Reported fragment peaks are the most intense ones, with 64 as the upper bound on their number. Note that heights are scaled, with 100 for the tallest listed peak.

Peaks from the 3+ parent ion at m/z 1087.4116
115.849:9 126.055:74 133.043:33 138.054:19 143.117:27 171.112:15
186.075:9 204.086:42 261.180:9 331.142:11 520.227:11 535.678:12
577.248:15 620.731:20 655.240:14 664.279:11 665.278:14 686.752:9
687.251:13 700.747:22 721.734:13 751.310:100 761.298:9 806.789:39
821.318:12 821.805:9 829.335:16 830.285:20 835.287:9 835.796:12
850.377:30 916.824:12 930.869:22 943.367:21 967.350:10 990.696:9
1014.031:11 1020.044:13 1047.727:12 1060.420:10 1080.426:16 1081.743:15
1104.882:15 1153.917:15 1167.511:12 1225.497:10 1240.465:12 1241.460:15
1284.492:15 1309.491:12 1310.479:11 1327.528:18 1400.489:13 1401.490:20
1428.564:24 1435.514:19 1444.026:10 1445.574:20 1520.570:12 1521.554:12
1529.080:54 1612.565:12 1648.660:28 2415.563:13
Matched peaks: 520.227: y_4; 577.248: y_5; 664.279: y_6; 751.310: y_7; 850.377: y_8; 829.335: y_15(2+); 1444.026: y_24(2+); 171.112: b_2; 331.142: b_3; 830.285: b_7; 943.367: b_8; 1080.426: b_9; 1240.465: b_10; 620.731: b_10(2+); 1400.489: b_11; 700.747: b_11(2+); 1153.917: b_19(2+); 1428.564: y_13-H2O; 1435.514: y_24-NH3(2+); 143.117: a_2; 138.054: oxonium HexNAc fragment; 186.075: oxonium HexNAc-H2O; 204.086: oxonium HexNAc; 1529.080: Y0(2+); 133.043: imm. C(cam); 1241.460: b_10 isotope; 1401.490: b_11 isotope
Match: AVC(cam)C(cam)SDHIHC(cam)C(cam)PNGYTC(cam)DVSSGAC(cam)NR + O-linked sugar of composition HexNAc1 (+203.079 Da) (site open)
Certainty: 0.90
Measured neutral mass: 3259.213 Da

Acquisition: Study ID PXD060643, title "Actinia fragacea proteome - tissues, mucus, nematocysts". Sample organism: Actinia fragacea. Sample details: extract: SDT buffer protein extract, trypsin digest. Enzyme used for proteolysis: trypsin. MS instrument: Q Exactive HF.